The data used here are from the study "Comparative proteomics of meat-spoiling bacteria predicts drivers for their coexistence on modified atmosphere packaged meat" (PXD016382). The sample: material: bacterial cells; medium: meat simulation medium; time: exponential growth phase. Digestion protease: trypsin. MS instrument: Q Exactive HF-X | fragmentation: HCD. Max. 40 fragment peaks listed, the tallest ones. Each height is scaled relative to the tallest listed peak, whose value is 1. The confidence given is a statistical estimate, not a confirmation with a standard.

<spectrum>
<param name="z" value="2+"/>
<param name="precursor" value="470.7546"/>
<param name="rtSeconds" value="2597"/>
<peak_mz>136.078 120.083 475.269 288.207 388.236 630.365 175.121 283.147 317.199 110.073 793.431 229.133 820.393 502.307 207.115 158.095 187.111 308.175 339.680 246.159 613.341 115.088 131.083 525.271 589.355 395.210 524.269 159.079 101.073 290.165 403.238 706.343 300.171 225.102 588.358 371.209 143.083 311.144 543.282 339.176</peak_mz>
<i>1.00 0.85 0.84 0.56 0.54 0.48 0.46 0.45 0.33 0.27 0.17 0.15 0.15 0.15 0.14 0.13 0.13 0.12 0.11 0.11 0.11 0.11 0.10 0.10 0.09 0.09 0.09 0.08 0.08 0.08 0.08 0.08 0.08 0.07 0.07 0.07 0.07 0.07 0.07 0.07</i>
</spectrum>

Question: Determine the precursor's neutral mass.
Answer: First m/z − 1.00728, then × 2: 939.495 Da.

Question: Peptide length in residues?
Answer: The peptide is 7 residues long.

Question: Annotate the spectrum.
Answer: Q immonium = 101.073, F immonium = 120.083, Y immonium = 136.078, y1-NH3 = 158.095, y1 = 175.121, a2 = 283.147, y2 = 288.207, b2 = 311.144, y3 = 403.238, y4 = 502.307, y5-NH3 = 613.341, y5 = 630.365, y6 = 793.431

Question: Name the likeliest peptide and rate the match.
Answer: FYQVDIR (99%)
Apparently also in the isolation window: GIHSFYNLSAAAR/3 at m/z 469.58, with y2 = 246.159, b3 = 308.175, y3 = 317.199, y4 = 388.236, b4 = 395.210, y5 = 475.269, y6 = 588.358